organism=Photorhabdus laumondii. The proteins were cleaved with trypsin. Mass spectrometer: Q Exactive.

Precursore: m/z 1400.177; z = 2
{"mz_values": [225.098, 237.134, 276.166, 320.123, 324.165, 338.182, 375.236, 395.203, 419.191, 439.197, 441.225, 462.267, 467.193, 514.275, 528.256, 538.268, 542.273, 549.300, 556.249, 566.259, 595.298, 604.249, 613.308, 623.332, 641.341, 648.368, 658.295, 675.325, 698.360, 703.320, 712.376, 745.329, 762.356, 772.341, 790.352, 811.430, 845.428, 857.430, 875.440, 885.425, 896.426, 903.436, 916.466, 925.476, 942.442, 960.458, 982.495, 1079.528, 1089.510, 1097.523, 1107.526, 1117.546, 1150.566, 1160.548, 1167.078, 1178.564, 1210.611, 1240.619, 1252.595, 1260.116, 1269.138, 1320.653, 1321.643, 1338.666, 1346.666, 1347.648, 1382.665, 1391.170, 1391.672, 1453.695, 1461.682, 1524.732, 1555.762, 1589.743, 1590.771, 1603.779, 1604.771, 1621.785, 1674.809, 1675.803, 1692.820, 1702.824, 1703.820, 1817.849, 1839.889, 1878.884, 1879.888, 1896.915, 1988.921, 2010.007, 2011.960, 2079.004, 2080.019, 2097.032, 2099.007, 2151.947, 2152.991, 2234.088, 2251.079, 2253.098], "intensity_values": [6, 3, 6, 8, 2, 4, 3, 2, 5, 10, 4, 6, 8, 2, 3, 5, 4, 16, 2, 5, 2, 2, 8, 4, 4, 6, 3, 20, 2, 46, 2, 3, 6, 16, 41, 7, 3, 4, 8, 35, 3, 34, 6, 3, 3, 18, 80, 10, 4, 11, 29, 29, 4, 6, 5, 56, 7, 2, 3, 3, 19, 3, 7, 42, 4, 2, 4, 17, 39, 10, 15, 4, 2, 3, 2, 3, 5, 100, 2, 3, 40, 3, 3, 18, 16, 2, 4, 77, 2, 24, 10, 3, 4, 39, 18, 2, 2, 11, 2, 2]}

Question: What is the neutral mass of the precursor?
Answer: Result 2798.339 Da; calc: (m/z − 1.00728) × 2.

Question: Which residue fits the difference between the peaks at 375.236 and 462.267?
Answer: Observed difference: 87.031. Matching residue: serine (S). Residue mass: 87.032.

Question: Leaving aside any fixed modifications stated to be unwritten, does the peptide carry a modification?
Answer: The answer is no.

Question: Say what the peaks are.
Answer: y2 276.166 | y3 375.236 | y4 462.267 | y5 549.300 | y6 648.368 | y7 811.430 | y8 925.476 | y9 982.495 | y10 1097.523 | y11 1210.611 | y12 1338.666 | y13 1453.695 | y14 1524.732 | y15 1621.785 | y16 1692.820 | y17 1839.889 | y18 1896.915 | y19 2010.007 | y20 2097.032 | y21 2234.088 | y21^2 1117.546 | y22^2 1167.078 | y23^2 1240.619 | b3 320.123 | b4 467.193 | b5 566.259 | b6 703.320 | b7 790.352 | b8 903.436 | b9 960.458 | b10 1107.526 | b11 1178.564 | b13 1346.666 | b14 1461.682 | b15 1589.743 | b16 1702.824 | b17 1817.849 | b19 1988.921 | y12-H2O 1320.653 | y12-NH3 1321.643 | y15-H2O 1603.779 | y16-H2O 1674.809 | y16-NH3 1675.803 | y18-H2O 1878.884 | y18-NH3 1879.888 | y20-H2O 2079.004 | y24-H2O^2 1260.116 | b7-H2O 772.341 | b8-H2O 885.425 | b9-H2O 942.442 | b10-H2O 1089.510 | b11-H2O 1160.548 | a4 439.197 | a5 538.268 | a6 675.325 | a7 762.356 | a8 875.440 | a10 1079.528 | a11 1150.566 | parent-H2O^2 1391.170 | parent-NH3^2 1391.672 | int HS 225.098 | int VH 237.134 | int VHS 324.165 | int HSI 338.182 | int HSIG 395.203 | int DGFV 419.191 | int GFVH 441.225 | b13 13C 1347.648 | b15 13C 1590.771 | b16 13C 1703.820 | y20-H2O 13C 2080.019

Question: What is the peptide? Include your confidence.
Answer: FDGFVHSIGFAPADQLDGNYVSSVTR
Confidence: firm
Close rivals: none found

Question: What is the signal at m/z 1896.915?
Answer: The ion at m/z 1896.915 is y18, corresponding to the last 18 residues (GFAPADQLDGNYVSSVTR), charge 1+.

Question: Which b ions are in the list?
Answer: b3, b4, b5, b6, b7, b8, b9, b10, b11, b13, b14, b15, b16, b17 and b19.

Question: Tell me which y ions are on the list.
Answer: y2, y3, y4, y5, y6, y7, y8, y9, y10, y11, y12, y13, y14, y15, y16, y17, y18, y19, y20, y21, y22 and y23.

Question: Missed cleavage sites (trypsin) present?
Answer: The peptide contains none.